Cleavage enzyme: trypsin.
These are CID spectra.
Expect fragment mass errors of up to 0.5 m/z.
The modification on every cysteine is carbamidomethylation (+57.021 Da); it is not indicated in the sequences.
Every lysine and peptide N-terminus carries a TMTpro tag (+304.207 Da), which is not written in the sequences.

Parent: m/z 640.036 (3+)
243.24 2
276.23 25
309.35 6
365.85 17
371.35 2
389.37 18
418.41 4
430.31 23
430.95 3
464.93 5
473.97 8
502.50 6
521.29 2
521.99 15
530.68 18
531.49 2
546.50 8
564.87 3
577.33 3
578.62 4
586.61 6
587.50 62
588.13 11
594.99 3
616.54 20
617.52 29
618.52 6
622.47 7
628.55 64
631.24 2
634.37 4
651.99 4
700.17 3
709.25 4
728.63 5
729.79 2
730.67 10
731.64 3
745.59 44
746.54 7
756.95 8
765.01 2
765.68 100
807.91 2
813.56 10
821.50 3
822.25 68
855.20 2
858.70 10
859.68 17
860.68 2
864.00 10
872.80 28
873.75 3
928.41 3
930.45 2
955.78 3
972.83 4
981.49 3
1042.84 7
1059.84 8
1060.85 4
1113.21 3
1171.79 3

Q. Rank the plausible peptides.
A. IQALESNLENLLTR (prob. 99%)

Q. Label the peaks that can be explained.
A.
y2	276.23
b4²⁺	365.85
y3-H2O	371.35
y3	389.37
b1	418.41
b6²⁺	473.97
y4	502.50
y9²⁺	530.68
b2	546.50
b8²⁺	587.50
y10²⁺	594.99
y5	616.54
b3	617.52
b3 iso1	618.52
b4	730.67
b4 iso1	731.64
y6	745.59
y6 iso1	746.54
b11²⁺	765.68
b12²⁺	822.25
y7	858.70
b5	859.68
b5 iso1	860.68
b13²⁺	872.80
y8	972.83
y9	1059.84
y10-NH3	1171.79

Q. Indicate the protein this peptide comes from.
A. TBC1 domain family member 4 (TBC1D4, O60343), residues 1227 to 1240.

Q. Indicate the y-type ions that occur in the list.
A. y2, y3, y4, y5, y6, y7, y8, y9 and y10.

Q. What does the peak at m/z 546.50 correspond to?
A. For m/z 546.50, the assignment is b2: the first 2 residues (IQ), charge 1+.